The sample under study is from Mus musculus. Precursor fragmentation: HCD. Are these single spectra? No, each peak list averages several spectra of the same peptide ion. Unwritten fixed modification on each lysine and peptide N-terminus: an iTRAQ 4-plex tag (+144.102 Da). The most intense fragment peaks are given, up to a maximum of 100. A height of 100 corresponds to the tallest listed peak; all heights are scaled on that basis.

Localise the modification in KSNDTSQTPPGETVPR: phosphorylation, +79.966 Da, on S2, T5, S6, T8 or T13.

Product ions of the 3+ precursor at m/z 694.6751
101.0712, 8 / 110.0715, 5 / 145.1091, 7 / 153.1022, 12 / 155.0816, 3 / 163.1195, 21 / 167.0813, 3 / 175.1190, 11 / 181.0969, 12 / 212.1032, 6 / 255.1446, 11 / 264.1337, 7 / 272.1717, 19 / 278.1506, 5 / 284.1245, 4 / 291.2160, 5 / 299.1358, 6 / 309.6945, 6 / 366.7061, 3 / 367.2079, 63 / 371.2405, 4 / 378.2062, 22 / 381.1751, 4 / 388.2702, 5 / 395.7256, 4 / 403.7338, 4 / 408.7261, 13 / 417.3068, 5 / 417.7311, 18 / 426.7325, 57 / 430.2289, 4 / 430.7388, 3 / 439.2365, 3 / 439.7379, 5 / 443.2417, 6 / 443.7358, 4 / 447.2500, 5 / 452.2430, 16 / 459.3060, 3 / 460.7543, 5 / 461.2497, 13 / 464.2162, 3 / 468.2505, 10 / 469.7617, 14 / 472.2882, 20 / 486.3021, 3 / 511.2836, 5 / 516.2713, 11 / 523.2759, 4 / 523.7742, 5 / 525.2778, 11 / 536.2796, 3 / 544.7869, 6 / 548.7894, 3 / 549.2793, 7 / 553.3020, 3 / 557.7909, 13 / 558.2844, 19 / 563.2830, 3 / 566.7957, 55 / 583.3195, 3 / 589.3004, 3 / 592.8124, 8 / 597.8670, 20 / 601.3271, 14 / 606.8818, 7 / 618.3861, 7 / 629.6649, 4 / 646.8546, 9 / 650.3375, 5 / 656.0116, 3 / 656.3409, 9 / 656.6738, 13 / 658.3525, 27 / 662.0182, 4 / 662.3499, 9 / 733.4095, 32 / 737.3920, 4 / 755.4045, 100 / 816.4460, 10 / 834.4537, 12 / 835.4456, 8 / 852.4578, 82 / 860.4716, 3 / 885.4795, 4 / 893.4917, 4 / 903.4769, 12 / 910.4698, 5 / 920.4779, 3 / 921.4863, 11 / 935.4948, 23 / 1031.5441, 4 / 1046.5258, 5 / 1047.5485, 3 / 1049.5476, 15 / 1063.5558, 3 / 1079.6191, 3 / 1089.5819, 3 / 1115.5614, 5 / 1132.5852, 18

The answer is T8, corresponding to KSNDTSQT[Phospho]PPGETVPR. What is seen for b6++ at 461.2497, b6 at 921.4863 and b7 at 1049.5476 fits T8 and does not fit S6. The ion evidence from b6++ at 461.2497, b6 at 921.4863 and b7 at 1049.5476 matches a modified T8 and not a modification on T5. The site that agrees with y8++ at 426.7325, y7 at 755.4045 and y8 at 852.4578 is T8 and not T13.

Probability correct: 0.99
Ion assignments: 101.0712 Imm-Q, 145.1091 cleaved tag, 155.0816 internal PG, 175.1190 y1, 255.1446 y2-NH3, 272.1717 y2, 284.1245 internal PGE, 309.6945 b3++, 367.2079 b4++, 371.2405 y3, 378.2062 y7++, 381.1751 internal PPGE, 408.7261 b5-H2O++, 417.3068 b1, 417.7311 b5++, 426.7325 y8++, 452.2430 b6-H2O++, 461.2497 b6++, 468.2505 y9-H3PO4++, 472.2882 y4, 516.2713 b7-H2O++, 525.2778 b7++, 566.7957 b8-H3PO4++, 583.3195 y5-H2O, 601.3271 y5, 618.3861 b3, 658.3525 y6, 662.0182 p-H3PO4+++, 662.3499 p-H3PO4+++ iso1, 733.4095 b4, 737.3920 y7-H2O, 755.4045 y7, 816.4460 b5-H2O, 834.4537 b5, 835.4456 b5 iso1, 852.4578 y8, 893.4917 a6, 903.4769 b6-H2O, 921.4863 b6, 935.4948 y9-H3PO4, 1031.5441 b7-H2O, 1049.5476 b7, 1063.5558 y10-H3PO4, 1132.5852 b8-H3PO4